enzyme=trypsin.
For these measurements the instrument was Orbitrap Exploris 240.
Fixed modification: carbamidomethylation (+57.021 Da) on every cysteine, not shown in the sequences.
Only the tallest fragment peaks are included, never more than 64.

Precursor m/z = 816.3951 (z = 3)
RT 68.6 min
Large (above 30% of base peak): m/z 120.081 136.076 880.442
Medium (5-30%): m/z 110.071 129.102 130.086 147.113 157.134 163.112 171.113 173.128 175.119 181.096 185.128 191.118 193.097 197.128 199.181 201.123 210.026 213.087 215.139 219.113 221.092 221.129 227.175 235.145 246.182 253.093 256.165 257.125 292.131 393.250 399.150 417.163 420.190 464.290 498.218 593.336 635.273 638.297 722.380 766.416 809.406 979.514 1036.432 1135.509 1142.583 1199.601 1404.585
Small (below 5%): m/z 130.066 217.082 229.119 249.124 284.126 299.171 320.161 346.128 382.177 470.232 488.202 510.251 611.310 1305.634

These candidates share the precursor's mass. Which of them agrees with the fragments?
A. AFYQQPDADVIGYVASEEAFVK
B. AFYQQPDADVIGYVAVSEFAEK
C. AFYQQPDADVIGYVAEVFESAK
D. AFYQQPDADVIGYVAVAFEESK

AFYQQPDADVIGYVASEEAFVK, candidate A.

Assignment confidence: 0.99
Explained peaks:
147.113	y1
246.182	y2
393.250	y3
197.128	y3++
464.290	y4
593.336	y5
722.380	y6
809.406	y7
880.442	y8
979.514	y9
1142.583	y10
1199.601	y11
219.113	b2
382.177	b3
638.297	b5
1036.432	b9
1135.509	b10
1305.634	b12
129.102	y1-H2O
130.086	y1-NH3
191.118	a2
171.113	internal-IG
193.097	internal-GY-CO
213.087	internal-PD
217.082	internal-SE
221.092	internal-GY
257.125	internal-QQ
284.126	internal-PDA
292.131	internal-YQ
320.161	internal-GYV
346.128	internal-SEE
399.150	internal-PDAD
417.163	internal-ASEE
420.190	internal-YQQ
498.218	internal-PDADV
120.081	F immonium
136.076	Y immonium